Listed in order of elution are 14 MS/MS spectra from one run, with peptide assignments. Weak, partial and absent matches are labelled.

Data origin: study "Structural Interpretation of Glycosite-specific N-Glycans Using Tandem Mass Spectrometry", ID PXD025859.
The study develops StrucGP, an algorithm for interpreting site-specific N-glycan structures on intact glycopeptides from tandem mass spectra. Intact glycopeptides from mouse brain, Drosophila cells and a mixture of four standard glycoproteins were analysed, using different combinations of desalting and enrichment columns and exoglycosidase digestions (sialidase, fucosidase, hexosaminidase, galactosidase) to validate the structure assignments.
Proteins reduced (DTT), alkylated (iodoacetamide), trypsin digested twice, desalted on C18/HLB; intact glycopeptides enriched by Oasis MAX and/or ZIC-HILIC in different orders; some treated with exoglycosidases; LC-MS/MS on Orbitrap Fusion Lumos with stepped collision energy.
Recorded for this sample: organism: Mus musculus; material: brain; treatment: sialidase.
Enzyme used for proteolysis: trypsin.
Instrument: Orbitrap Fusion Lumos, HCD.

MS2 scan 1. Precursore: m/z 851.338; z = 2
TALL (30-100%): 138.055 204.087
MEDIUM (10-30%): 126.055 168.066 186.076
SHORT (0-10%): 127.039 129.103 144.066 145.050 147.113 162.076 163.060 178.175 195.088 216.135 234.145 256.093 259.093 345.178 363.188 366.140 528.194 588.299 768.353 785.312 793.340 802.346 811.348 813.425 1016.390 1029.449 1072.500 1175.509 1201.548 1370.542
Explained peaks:
- 129.10: y1-18
- 147.11: y1
- 216.14: y2-18
- 234.15: y2
- 256.09: b3-18
- 345.18: y3-18
- 363.19: y3
- 588.30: y5
- 802.35: precursor-98^2+
- 813.43: y7-98
- 1016.39: b10-98
- 1072.50: y10-98
- 1201.55: y11-98
- 1370.54: b13-98
Possible peptides:
* GSEEEGSDRS[Phospho]PQESK | probable
From protein: Neurofilament medium polypeptide (Nefm, P08553)

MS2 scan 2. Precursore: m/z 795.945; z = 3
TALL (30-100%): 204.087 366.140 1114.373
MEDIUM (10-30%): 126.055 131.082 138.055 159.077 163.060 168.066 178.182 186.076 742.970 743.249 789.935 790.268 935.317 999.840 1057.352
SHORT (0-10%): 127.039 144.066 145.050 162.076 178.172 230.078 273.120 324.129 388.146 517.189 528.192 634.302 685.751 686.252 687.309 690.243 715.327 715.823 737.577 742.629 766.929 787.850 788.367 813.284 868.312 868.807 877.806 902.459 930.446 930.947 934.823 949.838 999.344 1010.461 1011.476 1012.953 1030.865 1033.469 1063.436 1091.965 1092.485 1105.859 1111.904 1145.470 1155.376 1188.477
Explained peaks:
- 131.08: a2
- 159.08: b2
- 273.12: b3
- 388.15: b4
- 517.19: b5
- 743.25: b7-18
- 766.93: y20^3+
- 789.94: precursor-18^3+
- 790.27: precursor-17^3+
- 813.28: y14^2+
- 868.81: y15-18^2+
- 877.81: y15^2+
- 935.32: y16^2+
- 999.84: y17^2+
- 1057.35: y18^2+
- 1105.86: y19-17^2+
- 1114.37: y19^2+
Possible peptides:
* SANDEDEDDDDDDDDQ[Deamidated]GEDKK | favoured

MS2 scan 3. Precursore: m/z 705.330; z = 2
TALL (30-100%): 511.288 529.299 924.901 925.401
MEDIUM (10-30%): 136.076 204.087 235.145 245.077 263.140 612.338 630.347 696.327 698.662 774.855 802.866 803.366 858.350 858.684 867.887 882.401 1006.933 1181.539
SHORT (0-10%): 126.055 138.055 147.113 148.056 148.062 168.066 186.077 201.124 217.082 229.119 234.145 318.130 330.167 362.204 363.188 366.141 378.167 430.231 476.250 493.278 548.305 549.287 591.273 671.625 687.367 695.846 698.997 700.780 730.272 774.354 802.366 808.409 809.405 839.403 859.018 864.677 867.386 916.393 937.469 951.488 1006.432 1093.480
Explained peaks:
- 147.11: y1
- 201.12: a2
- 229.12: b2
- 234.15: y2
- 363.19: y3
- 549.29: y5
- 591.27: y10^2+
- 696.33: precursor-18^2+
- 730.27: b6-18
- 809.41: y7
- 937.47: y8
- 1181.54: y10
Possible peptides:
* EVDEQM[Oxidation]LSVQ[Deamidated]SK | favoured

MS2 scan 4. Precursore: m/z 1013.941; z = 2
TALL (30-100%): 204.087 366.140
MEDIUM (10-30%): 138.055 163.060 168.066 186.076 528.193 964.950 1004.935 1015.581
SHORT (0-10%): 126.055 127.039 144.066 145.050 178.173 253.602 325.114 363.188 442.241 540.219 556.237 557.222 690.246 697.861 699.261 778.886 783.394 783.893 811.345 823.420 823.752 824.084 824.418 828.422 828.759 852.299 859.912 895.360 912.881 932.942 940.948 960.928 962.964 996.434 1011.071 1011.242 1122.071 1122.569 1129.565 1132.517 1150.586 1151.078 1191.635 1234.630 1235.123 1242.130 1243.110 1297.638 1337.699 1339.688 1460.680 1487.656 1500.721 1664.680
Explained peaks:
- 363.19: y3
- 442.24: b4-98
- 540.22: b4
- 895.36: b7
- 912.88: y15^2+
- 964.95: precursor-98^2+
- 1004.94: precursor-18^2+
- 1132.52: y10
- 1487.66: y13
- 1664.68: b14
Possible peptides:
* TTRT[Phospho]PEEGGYSYEISEK | outside chance
* T[Phospho]TRTPEEGGYSYEISEK | outside chance
* TT[Phospho]RTPEEGGYSYEISEK | outside chance
Same sequence; the site is what is uncertain.

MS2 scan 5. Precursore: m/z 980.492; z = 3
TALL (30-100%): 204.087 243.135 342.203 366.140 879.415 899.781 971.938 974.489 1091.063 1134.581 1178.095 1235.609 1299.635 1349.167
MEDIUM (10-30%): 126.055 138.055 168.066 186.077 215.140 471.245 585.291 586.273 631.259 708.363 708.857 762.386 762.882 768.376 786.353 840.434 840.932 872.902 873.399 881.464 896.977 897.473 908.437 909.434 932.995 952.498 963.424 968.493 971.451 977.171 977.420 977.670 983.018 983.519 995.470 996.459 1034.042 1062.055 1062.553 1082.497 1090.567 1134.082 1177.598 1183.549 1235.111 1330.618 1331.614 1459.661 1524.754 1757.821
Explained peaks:
- 215.14: a2
- 243.14: b2
- 342.20: b3
- 585.29: b5
- 708.36: b14^2+
- 762.88: y16^2+
- 768.38: y8
- 840.93: y17^2+
- 873.40: b9
- 881.46: y9
- 897.47: y18^2+
- 899.78: y28^3+
- 933.00: y19^2+
- 952.50: y10
- 974.49: precursor-18^3+
- 983.52: y20^2+
- 1034.04: y21^2+
- 1062.55: y22^2+
- 1091.06: y23^2+
- 1134.58: y24^2+
- 1178.10: y25^2+
- 1235.61: y26^2+
- 1299.64: y27^2+
- 1349.17: y28^2+
- 1524.75: y16
Possible peptides:
* IEVQDSSGGTTALRPSASTQ[Deamidated]ALSSSVSSSK | probable
From protein: DNA damage-binding protein 1 (Ddb1, Q3U1J4)

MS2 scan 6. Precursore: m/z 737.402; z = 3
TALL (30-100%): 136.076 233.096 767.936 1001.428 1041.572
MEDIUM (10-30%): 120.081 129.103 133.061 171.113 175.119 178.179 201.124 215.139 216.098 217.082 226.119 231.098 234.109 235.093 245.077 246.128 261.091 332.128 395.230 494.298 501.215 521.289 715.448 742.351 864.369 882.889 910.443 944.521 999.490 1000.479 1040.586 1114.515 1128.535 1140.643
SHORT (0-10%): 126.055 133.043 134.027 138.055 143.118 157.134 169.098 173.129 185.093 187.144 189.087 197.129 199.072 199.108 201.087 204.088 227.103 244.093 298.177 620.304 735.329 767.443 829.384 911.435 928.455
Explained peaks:
- 129.10: a2
- 136.08: imm(Y)
- 175.12: y1
- 298.18: PTV internal
- 395.23: PPTV internal
- 494.30: PPTVV internal
- 521.29: y10^2+
- 715.45: y6
- 767.94: y15^2+
- 944.52: y9
- 1041.57: y10
- 1140.64: y11
Possible peptides:
* VGIN[Deamidated]YQPPTVVPGGDLAKVQ[Deamidated]R | uncertain
* VGINYQ[Deamidated]PPTVVPGGDLAKVQ[Deamidated]R | uncertain
Same sequence; the site is what is uncertain.

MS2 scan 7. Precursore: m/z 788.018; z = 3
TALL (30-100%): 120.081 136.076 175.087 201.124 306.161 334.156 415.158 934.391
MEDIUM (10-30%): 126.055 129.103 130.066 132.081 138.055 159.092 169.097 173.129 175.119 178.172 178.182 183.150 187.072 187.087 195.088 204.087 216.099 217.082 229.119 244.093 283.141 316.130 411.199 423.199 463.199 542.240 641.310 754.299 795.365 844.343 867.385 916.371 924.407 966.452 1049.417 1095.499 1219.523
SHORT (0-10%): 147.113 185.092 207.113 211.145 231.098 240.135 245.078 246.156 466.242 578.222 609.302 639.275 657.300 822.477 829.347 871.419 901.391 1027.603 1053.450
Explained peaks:
- 120.08: imm(F)
- 136.08: imm(Y)
- 159.09: imm(W)
- 306.16: a2
- 334.16: b2
- 415.16: y4
- 423.20: HGID internal
- 463.20: b3
- 578.22: y5
- 657.30: PTGTYH internal
- 844.34: y16^2+
- 934.39: y9
- 1049.42: y10
- 1219.52: y12
Possible peptides:
* FWEVISDEHGIDPTGTYHGDS | probable

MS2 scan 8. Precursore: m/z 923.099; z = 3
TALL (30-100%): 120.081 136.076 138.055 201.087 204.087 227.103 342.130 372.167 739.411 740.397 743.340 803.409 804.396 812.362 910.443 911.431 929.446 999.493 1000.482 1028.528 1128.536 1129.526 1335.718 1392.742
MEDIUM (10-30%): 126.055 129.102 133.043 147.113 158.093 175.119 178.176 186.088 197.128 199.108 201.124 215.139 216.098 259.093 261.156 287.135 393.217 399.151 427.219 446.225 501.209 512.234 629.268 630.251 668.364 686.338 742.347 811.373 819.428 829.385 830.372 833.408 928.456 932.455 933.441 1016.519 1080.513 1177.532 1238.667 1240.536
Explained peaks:
- 120.08: imm(F)
- 129.10: y1-18
- 133.04: imm(C(cam))
- 136.08: imm(Y)
- 147.11: y1
- 287.14: TNA internal
- 372.17: b3
- 393.22: y3
- 501.21: b4
- 629.27: b5
- 740.40: y7-64
- 742.35: b6
- 804.40: y7
- 811.37: b7-18
- 812.36: b7-17
- 829.39: b7
- 910.44: b8-18
- 911.43: b8-17
- 928.46: b8
- 933.44: y8
- 999.49: b9
- 1080.51: y9
- 1128.54: b10
- 1240.54: y10
Possible peptides:
* AYHEQLSVAEITNAC[Carbamidomethyl]FEPANQ[Deamidated]M[Oxidation]VK | uncertain
* AYHEQLSVAEITNAC[Carbamidomethyl]FEPAN[Deamidated]QM[Oxidation]VK | outside chance
Same sequence; the site is what is uncertain.

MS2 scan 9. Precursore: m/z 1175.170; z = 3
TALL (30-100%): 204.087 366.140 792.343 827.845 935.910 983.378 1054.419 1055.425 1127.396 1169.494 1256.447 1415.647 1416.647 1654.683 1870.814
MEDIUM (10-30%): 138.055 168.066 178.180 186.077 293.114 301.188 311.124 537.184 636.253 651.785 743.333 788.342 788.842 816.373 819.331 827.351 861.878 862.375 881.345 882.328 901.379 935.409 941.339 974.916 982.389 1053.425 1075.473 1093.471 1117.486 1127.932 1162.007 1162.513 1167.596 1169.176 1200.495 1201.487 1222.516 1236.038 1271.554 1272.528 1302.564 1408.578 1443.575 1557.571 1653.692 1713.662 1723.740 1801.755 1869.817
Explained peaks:
- 651.79: b12^2+
- 788.34: b14^2+
- 788.84: b14^2+ M+1
- 819.33: y16-17^2+
- 827.85: y16^2+
- 861.88: b15^2+
- 862.38: b15^2+ M+1
- 881.35: y8
- 901.38: y17^2+
- 935.41: b16^2+
- 935.91: b16^2+ M+1
- 974.92: y18^2+
- 982.39: y9
- 1053.43: y10
- 1117.49: b10
- 1162.51: b21^2+
- 1169.18: precursor-18^3+
- 1169.49: precursor-17^3+
- 1200.50: y11
- 1236.04: b22^2+
- 1271.55: y12
- 1302.56: b12
- 1415.65: b13
- 1416.65: b13 M+1
- 1443.58: y14
- 1654.68: y16
- 1801.76: y17
- 1869.82: b16
- 1870.81: b16 M+1
Possible peptides:
* Q[Deamidated]TFTGHESDINAIC[Carbamidomethyl]FFPNGN[Deamidated]AFATGSDDATC[Carbamidomethyl]R | uncertain
* Q[Deamidated]TFTGHESDINAIC[Carbamidomethyl]FFPN[Deamidated]GNAFATGSDDATC[Carbamidomethyl]R | outside chance
* QTFTGHESDIN[Deamidated]AIC[Carbamidomethyl]FFPNGN[Deamidated]AFATGSDDATC[Carbamidomethyl]R | outside chance
Same sequence; the site is what is uncertain.

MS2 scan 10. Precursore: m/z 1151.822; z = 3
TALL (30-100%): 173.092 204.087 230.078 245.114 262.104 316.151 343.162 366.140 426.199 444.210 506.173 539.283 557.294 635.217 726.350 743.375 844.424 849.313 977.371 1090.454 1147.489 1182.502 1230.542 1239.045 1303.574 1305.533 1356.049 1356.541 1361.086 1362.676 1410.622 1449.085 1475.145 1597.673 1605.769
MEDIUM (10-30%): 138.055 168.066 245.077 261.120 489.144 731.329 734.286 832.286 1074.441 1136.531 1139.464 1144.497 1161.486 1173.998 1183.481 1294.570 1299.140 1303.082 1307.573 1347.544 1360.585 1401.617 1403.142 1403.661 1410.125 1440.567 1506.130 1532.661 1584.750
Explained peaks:
- 230.08: b2
- 245.08: y2-17
- 262.10: y2
- 343.16: b3
- 426.20: b4-18
- 444.21: b4
- 489.14: y4-17
- 506.17: y4
- 539.28: b5-18
- 557.29: b5
- 635.22: y5
- 726.35: b6-17
- 734.29: y6
- 743.38: b6
- 832.29: y7-17
- 844.42: b7
- 849.31: y7
- 977.37: y8
- 1074.44: y19^2+
- 1090.45: y9
- 1161.49: y10
- 1174.00: b21-17^2+
- 1182.50: b21^2+
- 1230.54: b22-17^2+
- 1239.05: b22^2+
- 1294.57: b23-17^2+
- 1303.08: b23^2+
- 1303.57: b23^2+ M+1
- 1356.05: y24^2+
- 1356.54: y24^2+ M+1
- 1360.59: b24^2+
- 1361.09: b24^2+ M+1
- 1401.62: y12-17
- 1410.13: b25^2+
- 1410.62: b25^2+ M+1
- 1440.57: y25-17^2+
- 1449.09: y25^2+
- 1532.66: y13
Possible peptides:
* DNLTLWTSDMQ[Deamidated]GDGEEQNKEALQDVEDEN[Deamidated]Q | uncertain
* DNLTLWTSDMQGDGEEQ[Deamidated]NKEALQDVEDEN[Deamidated]Q | outside chance
* DNLTLWTSDMQ[Deamidated]GDGEEQNKEALQDVEDENQ[Deamidated] | outside chance
* DNLTLWTSDMQGDGEEQN[Deamidated]KEALQDVEDEN[Deamidated]Q | outside chance
Same sequence; the site is what is uncertain.

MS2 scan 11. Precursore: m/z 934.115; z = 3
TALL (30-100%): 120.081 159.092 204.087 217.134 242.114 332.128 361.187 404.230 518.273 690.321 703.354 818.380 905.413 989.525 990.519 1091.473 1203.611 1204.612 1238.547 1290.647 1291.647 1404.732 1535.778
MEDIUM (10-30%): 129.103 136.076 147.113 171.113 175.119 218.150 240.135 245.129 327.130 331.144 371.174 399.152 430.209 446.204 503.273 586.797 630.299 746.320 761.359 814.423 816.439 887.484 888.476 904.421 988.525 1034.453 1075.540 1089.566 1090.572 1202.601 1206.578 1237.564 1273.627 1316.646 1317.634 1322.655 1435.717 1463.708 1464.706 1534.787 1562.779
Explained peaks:
- 120.08: imm(F)
- 129.10: y1-18
- 147.11: y1
- 159.09: imm(W)
- 217.13: PF-28 internal
- 218.15: y2
- 242.11: b3
- 245.13: PF internal
- 327.13: PDN internal
- 361.19: NFV internal
- 371.17: b4-18
- 404.23: y3
- 430.21: PFGQ internal
- 446.20: b5
- 518.27: y4
- 690.32: y6
- 761.36: y7
- 818.38: y8
- 905.41: y9
- 990.52: b9
- 1034.45: y10
- 1091.47: y11
- 1202.60: b11
- 1203.61: b11 M+1
- 1204.61: b11 M+2
- 1206.58: y22^2+
- 1238.55: y12
- 1316.65: b12
- 1435.72: a13
- 1463.71: b13
- 1464.71: b13 M+1
- 1534.79: a14
- 1535.78: a14 M+1
- 1562.78: b14
Possible peptides:
* SGPFGQIFRPDNFVFGQ[Deamidated]SGAGN[Deamidated]NWAK | probable
* SGPFGQIFRPDNFVFGQ[Deamidated]SGAGNN[Deamidated]WAK | outside chance
Same sequence; the site is what is uncertain.

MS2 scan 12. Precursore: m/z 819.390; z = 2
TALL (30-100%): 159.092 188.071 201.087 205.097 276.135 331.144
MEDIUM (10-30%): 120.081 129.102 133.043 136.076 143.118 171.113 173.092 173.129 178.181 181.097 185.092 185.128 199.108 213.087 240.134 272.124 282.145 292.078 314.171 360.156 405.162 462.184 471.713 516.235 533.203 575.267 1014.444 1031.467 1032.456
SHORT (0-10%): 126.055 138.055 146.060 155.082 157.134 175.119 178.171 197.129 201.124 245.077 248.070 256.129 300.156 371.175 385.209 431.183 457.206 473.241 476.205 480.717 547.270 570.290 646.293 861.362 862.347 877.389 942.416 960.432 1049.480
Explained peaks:
- 133.04: imm(C(cam))
- 143.12: a2
- 159.09: imm(W)
- 171.11: b2
- 205.10: y1
- 272.12: AEA internal
- 276.14: y2
- 314.17: IAE internal
- 331.14: b3
- 385.21: AIAE internal
- 405.16: C[Carbamidomethyl]ML internal
- 462.18: b4
- 547.27: a5
- 575.27: b5
- 877.39: b8
- 960.43: b9-18
- 1031.47: b10-18
- 1032.46: b10-17
- 1049.48: b10
Possible peptides:
* AVC[Carbamidomethyl]MLSNTTAIAEAW | secure

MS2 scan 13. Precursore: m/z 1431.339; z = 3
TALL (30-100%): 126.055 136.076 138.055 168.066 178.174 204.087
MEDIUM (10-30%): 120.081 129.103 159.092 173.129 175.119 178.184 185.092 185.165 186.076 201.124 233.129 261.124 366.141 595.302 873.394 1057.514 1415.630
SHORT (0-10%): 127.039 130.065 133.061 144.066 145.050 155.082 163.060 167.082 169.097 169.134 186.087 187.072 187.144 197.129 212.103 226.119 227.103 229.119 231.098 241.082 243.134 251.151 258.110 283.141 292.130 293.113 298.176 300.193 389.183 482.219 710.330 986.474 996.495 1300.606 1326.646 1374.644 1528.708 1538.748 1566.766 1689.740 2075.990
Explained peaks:
- 120.08: imm(F)
- 136.08: imm(Y)
- 173.13: a2
- 175.12: y1
- 201.12: b2
- 300.19: b3
- 482.22: y3
- 595.30: y4
- 710.33: y5
- 873.39: y6
- 986.47: y7
- 1057.51: y8
- 1300.61: y10
- 1415.63: y11
- 1528.71: y12
Possible peptides:
* TVVEPYNATLSVHQLVENTDETYC[Carbamidomethyl]IDNEALYDIC[Carbamidomethyl]FR | probable

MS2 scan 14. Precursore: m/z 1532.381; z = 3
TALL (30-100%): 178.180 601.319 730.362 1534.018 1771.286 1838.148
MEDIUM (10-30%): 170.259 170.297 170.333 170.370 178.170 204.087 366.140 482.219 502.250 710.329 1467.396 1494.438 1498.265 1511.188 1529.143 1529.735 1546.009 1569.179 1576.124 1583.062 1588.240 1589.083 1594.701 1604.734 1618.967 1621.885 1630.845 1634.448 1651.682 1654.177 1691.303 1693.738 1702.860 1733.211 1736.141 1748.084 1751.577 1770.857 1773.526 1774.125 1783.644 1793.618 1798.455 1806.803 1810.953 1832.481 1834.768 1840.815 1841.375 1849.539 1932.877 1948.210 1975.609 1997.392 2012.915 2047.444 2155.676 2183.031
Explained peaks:
- 482.22: y3
- 502.25: b5
- 601.32: b6
- 710.33: y5
- 730.36: b7
- 2047.44: y34^2+
Possible peptides:
* VSDTVVEPYNAVLSIHQLIENTDAC[Trioxidation]FC[Carbamidomethyl]IDNEALYDIC[Carbamidomethyl]FR | outside chance